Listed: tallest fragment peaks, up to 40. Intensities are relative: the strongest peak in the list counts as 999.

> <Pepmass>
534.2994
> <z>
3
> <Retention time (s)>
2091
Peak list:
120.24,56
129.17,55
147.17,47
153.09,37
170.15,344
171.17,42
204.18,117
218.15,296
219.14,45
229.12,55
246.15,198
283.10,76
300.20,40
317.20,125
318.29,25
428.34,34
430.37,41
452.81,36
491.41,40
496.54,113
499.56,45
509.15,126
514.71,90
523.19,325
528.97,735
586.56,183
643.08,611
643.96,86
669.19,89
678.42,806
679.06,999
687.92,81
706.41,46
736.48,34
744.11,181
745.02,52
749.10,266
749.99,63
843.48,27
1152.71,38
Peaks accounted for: y1 at 147.17, y2 at 204.18, y4 at 430.37, y9++ at 528.97, y12++ at 678.42, y12+++ at 452.81, y13++ at 744.11, y13+++ at 496.54, b2 at 246.15, y1-H2O at 129.17, b2-NH3 at 229.12, a2 at 218.15, b3 or y3 at 317.20, y10++ or b10++ at 586.56, y11++ or b11++ at 643.08
Possible peptides:
1. NMALDVRNKELIGK [confident, 99%]
Calculated mass: 1599.8767 Da
Mass error: -0.2 ppm
Explained intensity: 54%
Observed mass: 1599.876 Da

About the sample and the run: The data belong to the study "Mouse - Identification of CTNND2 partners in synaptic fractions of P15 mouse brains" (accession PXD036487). The sample comes from Mus musculus. Conditions of this sample: strain: Swiss; material: brain synaptic membrane fraction; time: postnatal day 15. The sample was digested using trypsin. MS2 spectra: HCD, acquired on Orbitrap Fusion. Expect fragment mass errors of up to 0.5 m/z.